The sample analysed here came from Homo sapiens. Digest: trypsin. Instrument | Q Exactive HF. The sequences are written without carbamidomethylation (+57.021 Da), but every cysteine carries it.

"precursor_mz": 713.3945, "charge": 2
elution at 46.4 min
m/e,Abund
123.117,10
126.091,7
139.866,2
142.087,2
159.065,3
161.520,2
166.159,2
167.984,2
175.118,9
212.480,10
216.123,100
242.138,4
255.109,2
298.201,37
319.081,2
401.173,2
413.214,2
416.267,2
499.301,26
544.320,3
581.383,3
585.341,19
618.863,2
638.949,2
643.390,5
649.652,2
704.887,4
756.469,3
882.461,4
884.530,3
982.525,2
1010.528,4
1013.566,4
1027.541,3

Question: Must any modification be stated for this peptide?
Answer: Yes, specifically acetylation on the N-terminus and acetylation on K9.

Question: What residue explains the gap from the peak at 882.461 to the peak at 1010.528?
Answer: Here the gap is 128.067, a match for glutamine (Q) with its residue mass of 128.059.

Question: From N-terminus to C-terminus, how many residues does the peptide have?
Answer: The peptide is 11 residues long.

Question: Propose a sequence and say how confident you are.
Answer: [Acetyl]-VDREQLVQK[Acetyl]AR
Est. probability: 99%

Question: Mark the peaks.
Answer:
  175.118 y1
  416.267 y3
  544.320 y4
  643.390 y5
  756.469 y6
  884.530 y7
  1013.566 y8
  585.341 y9(2+)
  142.087 b1
  413.214 b3
  882.461 b7
  1010.528 b8
  982.525 a8
  704.887 precursor-NH3(2+)
  126.091 imm. K(ac)-NH3

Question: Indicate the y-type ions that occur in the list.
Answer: y1, y3, y4, y5, y6, y7, y8 and y9.

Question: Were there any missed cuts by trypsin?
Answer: 1 in total, after R3.